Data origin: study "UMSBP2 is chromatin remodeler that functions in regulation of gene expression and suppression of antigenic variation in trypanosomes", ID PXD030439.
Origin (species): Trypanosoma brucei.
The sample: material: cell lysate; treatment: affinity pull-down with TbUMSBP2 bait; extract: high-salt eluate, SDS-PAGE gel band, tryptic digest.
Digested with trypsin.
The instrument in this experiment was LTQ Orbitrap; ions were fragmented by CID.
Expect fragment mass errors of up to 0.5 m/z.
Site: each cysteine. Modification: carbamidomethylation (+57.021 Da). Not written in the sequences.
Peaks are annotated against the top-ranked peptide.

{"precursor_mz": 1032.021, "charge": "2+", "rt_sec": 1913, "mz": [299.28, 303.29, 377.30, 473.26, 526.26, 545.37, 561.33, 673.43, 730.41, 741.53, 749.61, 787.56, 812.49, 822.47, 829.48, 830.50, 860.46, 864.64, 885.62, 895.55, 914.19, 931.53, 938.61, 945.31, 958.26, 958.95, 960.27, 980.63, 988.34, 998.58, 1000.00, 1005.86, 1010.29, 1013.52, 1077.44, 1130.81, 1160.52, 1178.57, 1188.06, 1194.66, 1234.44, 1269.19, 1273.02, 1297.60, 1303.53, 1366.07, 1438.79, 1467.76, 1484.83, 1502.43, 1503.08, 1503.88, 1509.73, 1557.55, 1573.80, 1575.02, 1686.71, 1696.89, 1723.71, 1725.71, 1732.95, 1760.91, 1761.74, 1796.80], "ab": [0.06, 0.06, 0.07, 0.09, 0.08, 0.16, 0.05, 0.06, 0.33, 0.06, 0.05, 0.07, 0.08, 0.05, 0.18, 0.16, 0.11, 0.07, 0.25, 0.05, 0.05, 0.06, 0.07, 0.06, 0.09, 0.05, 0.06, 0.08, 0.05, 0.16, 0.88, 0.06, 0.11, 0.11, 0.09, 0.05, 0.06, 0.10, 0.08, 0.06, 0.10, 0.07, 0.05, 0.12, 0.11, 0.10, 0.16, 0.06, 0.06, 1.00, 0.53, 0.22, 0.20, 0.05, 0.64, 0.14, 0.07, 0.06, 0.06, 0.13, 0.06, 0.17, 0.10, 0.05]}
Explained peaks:
y3 +GAR 303.29
y6 +EQI 673.43
y7 +G 730.41
y8 +V 829.48
y10 +TM(ox) 1077.44
y11 +T 1178.57
y15 1573.80
y15²⁺ 787.56
b3 +M(ox)QT 377.30
b5 +IA 561.33
b16 1760.91
y5-H2O 526.26
y8-NH3 812.49
y11-H2O 1160.52
y14-H2O 1484.83
b4-NH3 473.26
a16 1732.95
b8 or y17-H2O²⁺ 885.62
b16 isotope 1761.74
Assignment: M(ox)QTIAPNLTTM(ox)VGEQIGAR
How sure: near certain, 99%
PTMs: oxidation on M1 and oxidation on M11; Chemical formula: C85H147N25O30S2; Monoisotopic mass: 2062.0187 Da; Cleavages seen: 9 of 18; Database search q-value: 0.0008; From protein: Nucleolar RNA binding protein, putative (Tb09.160.3820, Q38F23); Organism: Trypanosoma brucei; Stretches of unproven order: M1-T3, P6-L8, T10-M11, E14-I16, G17-R19